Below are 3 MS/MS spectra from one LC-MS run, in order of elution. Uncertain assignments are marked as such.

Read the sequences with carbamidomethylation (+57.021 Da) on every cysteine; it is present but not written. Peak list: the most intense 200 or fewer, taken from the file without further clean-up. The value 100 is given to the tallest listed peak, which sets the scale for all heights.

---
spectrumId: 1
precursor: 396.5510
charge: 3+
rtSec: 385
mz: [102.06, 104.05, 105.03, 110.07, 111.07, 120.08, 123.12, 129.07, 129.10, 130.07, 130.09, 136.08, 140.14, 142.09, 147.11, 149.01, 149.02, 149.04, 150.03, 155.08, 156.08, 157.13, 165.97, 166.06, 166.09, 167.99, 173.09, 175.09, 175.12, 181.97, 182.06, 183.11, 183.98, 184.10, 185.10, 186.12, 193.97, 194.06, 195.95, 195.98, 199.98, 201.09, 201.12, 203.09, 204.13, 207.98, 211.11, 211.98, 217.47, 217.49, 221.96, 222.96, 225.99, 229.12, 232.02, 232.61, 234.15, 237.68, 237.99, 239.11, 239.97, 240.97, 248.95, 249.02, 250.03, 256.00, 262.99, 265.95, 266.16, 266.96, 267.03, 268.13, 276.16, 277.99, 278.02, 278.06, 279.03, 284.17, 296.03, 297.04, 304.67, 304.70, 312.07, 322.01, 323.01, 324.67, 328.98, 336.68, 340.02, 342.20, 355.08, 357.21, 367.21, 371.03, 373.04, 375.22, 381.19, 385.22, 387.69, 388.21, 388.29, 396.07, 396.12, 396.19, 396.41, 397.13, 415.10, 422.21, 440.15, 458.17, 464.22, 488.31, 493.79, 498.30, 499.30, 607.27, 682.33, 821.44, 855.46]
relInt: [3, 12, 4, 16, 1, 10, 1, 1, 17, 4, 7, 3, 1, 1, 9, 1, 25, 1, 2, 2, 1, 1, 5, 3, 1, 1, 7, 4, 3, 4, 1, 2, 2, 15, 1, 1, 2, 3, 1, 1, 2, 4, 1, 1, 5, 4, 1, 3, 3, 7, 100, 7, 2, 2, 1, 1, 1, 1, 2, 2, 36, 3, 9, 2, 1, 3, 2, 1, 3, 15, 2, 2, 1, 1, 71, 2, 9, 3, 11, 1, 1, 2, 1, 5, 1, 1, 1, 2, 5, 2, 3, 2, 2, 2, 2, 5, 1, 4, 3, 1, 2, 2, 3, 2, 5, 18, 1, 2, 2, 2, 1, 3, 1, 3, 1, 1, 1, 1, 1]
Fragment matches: no ion series assigned
Hits: no peptide assigned

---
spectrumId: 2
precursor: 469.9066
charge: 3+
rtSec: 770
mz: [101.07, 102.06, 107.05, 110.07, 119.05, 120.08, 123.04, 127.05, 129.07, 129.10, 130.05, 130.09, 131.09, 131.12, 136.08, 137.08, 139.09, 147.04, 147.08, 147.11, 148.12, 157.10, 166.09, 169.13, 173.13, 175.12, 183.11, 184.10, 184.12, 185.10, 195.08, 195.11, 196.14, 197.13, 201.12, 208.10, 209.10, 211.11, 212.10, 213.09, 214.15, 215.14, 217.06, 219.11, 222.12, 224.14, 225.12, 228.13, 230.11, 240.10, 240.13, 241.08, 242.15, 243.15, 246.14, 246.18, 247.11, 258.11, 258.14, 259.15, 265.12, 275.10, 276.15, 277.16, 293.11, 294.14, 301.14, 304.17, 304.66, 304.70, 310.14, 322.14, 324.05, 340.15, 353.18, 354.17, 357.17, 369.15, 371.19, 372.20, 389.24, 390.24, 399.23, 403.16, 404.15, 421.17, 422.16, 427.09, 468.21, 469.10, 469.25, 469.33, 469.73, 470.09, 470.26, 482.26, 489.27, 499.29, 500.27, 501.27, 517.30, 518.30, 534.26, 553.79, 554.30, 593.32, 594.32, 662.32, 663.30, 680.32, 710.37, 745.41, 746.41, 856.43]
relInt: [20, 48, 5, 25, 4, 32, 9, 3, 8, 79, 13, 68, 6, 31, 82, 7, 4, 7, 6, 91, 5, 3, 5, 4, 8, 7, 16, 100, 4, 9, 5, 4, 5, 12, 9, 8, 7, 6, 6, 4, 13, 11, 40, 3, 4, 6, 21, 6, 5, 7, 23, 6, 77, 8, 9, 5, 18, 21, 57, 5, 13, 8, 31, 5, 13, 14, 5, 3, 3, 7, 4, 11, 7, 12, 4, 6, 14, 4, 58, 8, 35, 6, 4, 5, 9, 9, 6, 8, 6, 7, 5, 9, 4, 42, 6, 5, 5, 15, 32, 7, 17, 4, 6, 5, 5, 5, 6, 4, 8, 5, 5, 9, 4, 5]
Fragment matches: y1 +K at 147.11; y2 +E at 276.15; y3 +L at 389.24; y4 +Q at 517.30; y5 +K(+100.02) at 745.41; b2 +IQ at 242.15; b3 +E at 371.19; b4 +Y at 534.26; b5 +E at 663.30; y1-H2O at 129.10; y1-NH3 at 130.09; y2-H2O at 258.14; y4-H2O at 499.29; y4-NH3 at 500.27; b2-H2O at 224.14; b2-NH3 at 225.12; b3-NH3 at 354.17; a2 at 214.15; internal QE-CO at 230.11; internal QE-H2O at 240.10; internal QE at 258.11; internal EY-CO at 265.12; internal EY-H2O at 275.10; internal EY at 293.11; internal K(+100.02)Q at 357.17; internal QEY-H2O at 403.16; internal QEY at 421.17; internal K(+100.02)QL at 470.26; immonium Q at 101.07; immonium E at 102.06; immonium Y at 136.08; y1-NH3+i at 131.09; immonium Y+i at 137.08; y1+i at 148.12; b2+i at 243.15; y2-H2O+i at 259.15; y2+i at 277.16; b3+i at 372.20; y3+i at 390.24; y4+i at 518.30; y5+i at 746.41
Hits:
  IQEYEK(+100.02)QLEK (0.99)
Precursor mass error: +3.6 ppm
Share of listed intensity explained: 57%
From protein: ATP synthase peripheral stalk subunit d, mitochondrial (Atp5pd, Q9DCX2)
Order not fixed by the main ion series: I1-Q2

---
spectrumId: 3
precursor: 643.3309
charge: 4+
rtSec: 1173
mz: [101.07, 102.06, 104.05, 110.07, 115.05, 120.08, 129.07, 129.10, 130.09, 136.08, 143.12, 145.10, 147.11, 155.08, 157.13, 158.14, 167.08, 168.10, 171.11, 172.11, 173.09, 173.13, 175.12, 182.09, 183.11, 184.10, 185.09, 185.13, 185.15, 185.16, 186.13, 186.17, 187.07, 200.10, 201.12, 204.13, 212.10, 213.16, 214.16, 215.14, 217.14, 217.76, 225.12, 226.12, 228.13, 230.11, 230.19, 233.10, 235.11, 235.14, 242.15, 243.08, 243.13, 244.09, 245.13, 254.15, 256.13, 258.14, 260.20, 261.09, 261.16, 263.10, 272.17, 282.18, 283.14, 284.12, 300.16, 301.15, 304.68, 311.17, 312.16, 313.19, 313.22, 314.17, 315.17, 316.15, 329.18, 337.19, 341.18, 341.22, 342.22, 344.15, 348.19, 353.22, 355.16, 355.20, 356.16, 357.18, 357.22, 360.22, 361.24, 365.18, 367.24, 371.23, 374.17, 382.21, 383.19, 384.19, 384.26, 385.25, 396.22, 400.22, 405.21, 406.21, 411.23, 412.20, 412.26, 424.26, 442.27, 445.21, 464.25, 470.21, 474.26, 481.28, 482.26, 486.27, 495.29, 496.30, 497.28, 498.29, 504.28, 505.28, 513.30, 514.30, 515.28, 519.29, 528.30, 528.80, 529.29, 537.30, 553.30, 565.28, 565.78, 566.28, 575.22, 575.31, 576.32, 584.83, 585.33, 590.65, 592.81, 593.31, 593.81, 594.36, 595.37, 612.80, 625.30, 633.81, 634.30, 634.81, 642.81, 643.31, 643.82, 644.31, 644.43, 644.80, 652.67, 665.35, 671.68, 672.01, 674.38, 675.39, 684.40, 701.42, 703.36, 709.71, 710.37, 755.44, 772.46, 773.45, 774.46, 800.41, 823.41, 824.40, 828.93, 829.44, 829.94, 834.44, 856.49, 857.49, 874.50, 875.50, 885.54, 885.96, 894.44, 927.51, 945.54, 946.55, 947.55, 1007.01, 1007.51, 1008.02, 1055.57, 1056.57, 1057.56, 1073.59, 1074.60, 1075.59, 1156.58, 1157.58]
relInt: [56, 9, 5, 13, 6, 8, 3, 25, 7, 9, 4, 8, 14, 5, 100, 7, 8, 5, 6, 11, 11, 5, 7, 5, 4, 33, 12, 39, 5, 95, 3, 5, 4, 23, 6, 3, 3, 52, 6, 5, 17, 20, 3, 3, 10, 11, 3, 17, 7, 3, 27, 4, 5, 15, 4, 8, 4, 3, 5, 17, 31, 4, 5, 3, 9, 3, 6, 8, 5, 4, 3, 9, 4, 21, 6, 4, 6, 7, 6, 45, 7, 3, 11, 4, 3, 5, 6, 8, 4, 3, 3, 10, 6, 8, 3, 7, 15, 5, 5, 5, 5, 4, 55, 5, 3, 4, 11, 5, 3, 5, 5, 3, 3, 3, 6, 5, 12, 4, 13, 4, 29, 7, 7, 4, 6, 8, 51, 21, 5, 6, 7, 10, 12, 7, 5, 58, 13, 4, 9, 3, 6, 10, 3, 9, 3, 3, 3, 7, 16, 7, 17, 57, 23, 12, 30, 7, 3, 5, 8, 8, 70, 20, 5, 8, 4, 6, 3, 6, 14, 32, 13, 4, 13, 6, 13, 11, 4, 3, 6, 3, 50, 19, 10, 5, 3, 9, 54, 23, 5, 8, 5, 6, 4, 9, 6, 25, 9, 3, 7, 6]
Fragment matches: y1 +K at 147.11; y2 +N at 261.16; y3 +V at 360.22; y4 +H at 497.28; y7 +PND at 823.41; y7²⁺ at 412.20; y10 +PVH at 1156.58; y13²⁺ +SK(+100.02)K at 800.41; y14²⁺ +G at 828.93; y15³⁺ +L at 590.65; y17³⁺ +GE at 652.67; y18²⁺ +G at 1007.01; y18³⁺ at 671.68; b2 +AI at 185.13; b3 +E at 314.17; b4 +M at 445.21; y1-H2O at 129.10; y1-NH3 at 130.09; a2 at 157.13; immonium E at 102.06; immonium M at 104.05; immonium H at 110.07; a2+i at 158.14; b2+i at 186.13; b3+i at 315.17; y18³⁺+i at 672.01; y14²⁺+i at 829.44; y14²⁺+2i at 829.94; y18²⁺+i at 1007.51; y18²⁺+2i at 1008.02
Hits:
  AIEMLGGELGSK(+100.02)KPVHPNDHVNK (0.45)
  AIEMLGGELGSKK(+100.02)PVHPNDHVNK (0.45)
Too few site-determining ions to place the modification firmly.
From protein: Fumarate hydratase, mitochondrial (Fh, P97807)
Looks chimeric with: VLQATVVAVGSGGK, 2+, precursor 643.38. Ions: y2 at 204.13; b2 at 213.16; b3 at 341.22; y4 at 348.19; y5 at 405.21; b4 at 412.26; y6 at 504.28; y7 at 575.31; y8 at 674.38; y9 at 773.45; y10 at 874.50; y11 at 945.54; y12 at 1073.59

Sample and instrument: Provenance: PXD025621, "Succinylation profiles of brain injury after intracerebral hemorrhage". The sample under study is from Mus musculus. Sample conditions: strain: C57BL/6; material: brain tissue; treatment: sham (saline injection); time: 3 days after surgery; extract: succinyllysine-enriched peptides. Digestion of the proteins employed trypsin. Fragment spectra were generated by HCD and measured on Q Exactive HF.